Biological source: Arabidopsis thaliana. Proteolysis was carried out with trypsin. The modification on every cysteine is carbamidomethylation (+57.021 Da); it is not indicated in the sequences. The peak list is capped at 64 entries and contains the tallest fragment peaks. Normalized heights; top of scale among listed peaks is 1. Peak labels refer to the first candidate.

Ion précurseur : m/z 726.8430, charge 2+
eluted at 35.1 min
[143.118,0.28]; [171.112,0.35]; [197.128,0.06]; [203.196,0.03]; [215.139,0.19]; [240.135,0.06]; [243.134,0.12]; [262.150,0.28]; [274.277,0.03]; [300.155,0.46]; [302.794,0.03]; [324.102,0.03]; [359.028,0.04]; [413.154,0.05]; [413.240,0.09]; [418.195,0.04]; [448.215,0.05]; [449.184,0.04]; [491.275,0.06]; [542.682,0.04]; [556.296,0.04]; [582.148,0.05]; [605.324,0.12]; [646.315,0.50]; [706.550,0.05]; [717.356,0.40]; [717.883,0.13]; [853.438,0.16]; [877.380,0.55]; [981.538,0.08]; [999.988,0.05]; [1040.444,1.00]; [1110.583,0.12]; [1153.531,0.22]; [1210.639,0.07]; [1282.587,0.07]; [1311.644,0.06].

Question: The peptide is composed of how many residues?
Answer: Peptide length = 13 residues.

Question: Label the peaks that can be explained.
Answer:
ion	m/z
y2 +SR	262.150
y4 +AD	448.215
y6 +PT	646.315
y7 +A	717.356
y8 +C	877.380
y9 +Y	1040.444
y10 +I	1153.531
b2 +GI	171.112
b3 +E	300.155
b4 +I	413.240
a2	143.118
internal-IE-CO	215.139
internal-IE	243.134
internal-YC	324.102

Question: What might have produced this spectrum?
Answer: GIEIYCAPTADSR
Certainty: 99%
Alternative assignments: -

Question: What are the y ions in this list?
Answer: y2, y4, y6, y7, y8, y9 and y10.

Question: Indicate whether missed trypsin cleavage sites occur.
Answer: It has none.

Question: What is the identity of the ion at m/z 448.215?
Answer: Ion y4 is the peak at m/z 448.215: the last 4 residues (ADSR), charge 1+.

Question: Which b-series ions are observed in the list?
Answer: b2, b3 and b4.